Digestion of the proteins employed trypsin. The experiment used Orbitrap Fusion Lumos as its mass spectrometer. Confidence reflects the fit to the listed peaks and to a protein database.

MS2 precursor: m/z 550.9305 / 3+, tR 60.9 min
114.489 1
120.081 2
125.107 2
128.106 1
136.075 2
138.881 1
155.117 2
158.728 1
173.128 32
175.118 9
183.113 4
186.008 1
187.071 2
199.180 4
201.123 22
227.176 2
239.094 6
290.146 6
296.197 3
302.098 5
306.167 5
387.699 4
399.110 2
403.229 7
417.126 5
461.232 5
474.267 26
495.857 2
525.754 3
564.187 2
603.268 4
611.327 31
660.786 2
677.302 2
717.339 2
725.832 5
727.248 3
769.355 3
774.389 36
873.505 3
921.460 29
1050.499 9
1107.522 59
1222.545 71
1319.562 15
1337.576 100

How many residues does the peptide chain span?
14 residues long.

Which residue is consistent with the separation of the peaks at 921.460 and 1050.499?
Difference 129.039, in line with glutamate (E) (residue mass 129.043).

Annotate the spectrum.
| m/z | ion |
|---|---|
| 175.118 | y1 |
| 290.146 | y2 |
| 403.229 | y3 |
| 474.267 | y4 |
| 611.327 | y5 |
| 306.167 | y5++ |
| 774.389 | y6 |
| 387.699 | y6++ |
| 921.460 | y7 |
| 461.232 | y7++ |
| 1050.499 | y8 |
| 525.754 | y8++ |
| 1107.522 | y9 |
| 1222.545 | y10 |
| 1337.576 | y11 |
| 725.832 | y12++ |
| 769.355 | y13++ |
| 201.123 | b2 |
| 603.268 | y10-NH3++ |
| 1319.562 | y11-H2O |
| 183.113 | b2-H2O |
| 296.197 | b3-H2O |
| 173.128 | a2 |
| 187.071 | int(GE) |
| 302.098 | int(N[+0.9840]GE) |
| 417.126 | int(DN[+0.9840]GE) |
| 120.081 | imm F |
| 136.075 | imm Y |

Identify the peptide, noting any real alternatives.
LSIDN[+0.9840]GEFYHAIDR, probability 98%

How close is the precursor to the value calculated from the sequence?
Theory gives m/z 550.9301; the error is then +0.7 ppm.

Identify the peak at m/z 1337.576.
m/z 1337.576 corresponds to y11, i.e. the last 11 residues (DNGEFYHAIDR), charge 1+.

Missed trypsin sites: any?
Missed cleavages: none.